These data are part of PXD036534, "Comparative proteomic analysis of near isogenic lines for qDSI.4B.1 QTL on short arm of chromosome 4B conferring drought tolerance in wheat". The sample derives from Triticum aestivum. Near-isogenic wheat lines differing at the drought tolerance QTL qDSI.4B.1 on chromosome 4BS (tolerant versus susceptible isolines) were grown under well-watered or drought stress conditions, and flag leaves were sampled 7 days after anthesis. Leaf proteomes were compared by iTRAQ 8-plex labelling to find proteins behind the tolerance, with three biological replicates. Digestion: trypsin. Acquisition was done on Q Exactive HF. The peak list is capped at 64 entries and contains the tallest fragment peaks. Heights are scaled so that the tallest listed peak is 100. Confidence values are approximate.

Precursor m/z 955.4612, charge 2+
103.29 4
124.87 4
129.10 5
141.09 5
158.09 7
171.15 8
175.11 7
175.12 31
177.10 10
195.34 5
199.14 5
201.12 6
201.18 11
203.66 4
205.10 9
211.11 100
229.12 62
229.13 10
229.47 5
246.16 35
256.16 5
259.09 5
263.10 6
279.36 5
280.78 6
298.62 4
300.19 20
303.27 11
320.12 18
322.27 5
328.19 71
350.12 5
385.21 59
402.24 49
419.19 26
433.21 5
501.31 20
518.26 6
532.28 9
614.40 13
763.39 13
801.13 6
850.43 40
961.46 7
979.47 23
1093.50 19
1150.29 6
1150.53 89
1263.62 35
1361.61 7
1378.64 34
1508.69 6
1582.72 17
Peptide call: (ac)-SVVGFDLGNESC(mmts)IVGVAR [very strong]
Matched intensity: 89% | Measured neutral mass: 1908.908 Da | Stretches of unproven order: S1-V2, G15-V16
What each peak is:
  158.09 y1-NH3
  171.15 int. VV-CO
  175.12 y1
  177.10 int. GF-CO
  199.14 int. VV
  201.12 a2
  205.10 int. GF
  211.11 b2-H2O
  229.12 b2
  229.13 y2-NH3
  246.16 y2
  256.16 int. VVG
  263.10 int. FD
  300.19 a3
  320.12 int. GFD
  328.19 b3
  350.12 int. SC(mmts)I
  385.21 b4
  402.24 y4
  419.19 int. VGFD
  433.21 int. GFDL
  501.31 y5
  532.28 b5
  614.40 y6
  763.39 y7
  850.43 y8
  961.46 y9-H2O
  979.47 y9
  1093.50 y10
  1150.53 y11
  1263.62 y12
  1361.61 y13-NH3
  1378.64 y13
  1582.72 y15